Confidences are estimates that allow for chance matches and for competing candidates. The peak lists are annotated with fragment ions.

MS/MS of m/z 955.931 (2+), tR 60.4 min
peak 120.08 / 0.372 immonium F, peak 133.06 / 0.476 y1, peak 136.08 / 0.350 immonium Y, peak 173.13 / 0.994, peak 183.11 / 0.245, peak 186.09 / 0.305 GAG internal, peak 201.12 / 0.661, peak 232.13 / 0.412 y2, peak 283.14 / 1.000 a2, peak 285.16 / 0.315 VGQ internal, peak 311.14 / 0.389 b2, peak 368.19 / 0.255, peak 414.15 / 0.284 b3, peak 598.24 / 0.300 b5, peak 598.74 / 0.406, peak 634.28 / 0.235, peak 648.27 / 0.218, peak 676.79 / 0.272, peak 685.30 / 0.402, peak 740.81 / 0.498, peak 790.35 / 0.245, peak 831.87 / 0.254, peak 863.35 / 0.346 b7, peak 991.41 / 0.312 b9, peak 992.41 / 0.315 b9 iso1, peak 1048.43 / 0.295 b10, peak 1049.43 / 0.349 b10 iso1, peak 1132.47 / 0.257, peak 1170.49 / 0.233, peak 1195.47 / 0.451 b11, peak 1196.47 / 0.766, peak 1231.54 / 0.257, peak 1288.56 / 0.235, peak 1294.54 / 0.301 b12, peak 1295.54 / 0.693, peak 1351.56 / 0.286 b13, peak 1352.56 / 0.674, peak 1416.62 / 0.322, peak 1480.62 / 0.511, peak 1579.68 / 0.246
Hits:
- FYCSPHQGAGM(ox)VGQVTVN (0.99)
Modified residues: oxidation on M11
Monoisotopic mass: 1909.8451 Da
Matched intensity: 44%
Bonds covered: 11 of 17
Protein match: Plastocyanin, chloroplastic (PETE, P16002)
Order not shown by the fragments: F1-Y2, S4-P5, H6-Q7, G8-A9, Q14-T16

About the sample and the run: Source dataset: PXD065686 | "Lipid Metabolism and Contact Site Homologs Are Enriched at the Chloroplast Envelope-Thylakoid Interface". Sample source (organism): Lathyrus oleraceus. Conditions of this sample: material: chloroplast membrane fraction; extract: sucrose gradient membrane fraction, in-gel tryptic digest. Protease for the digest: trypsin. Mass spectrometer: Orbitrap Eclipse.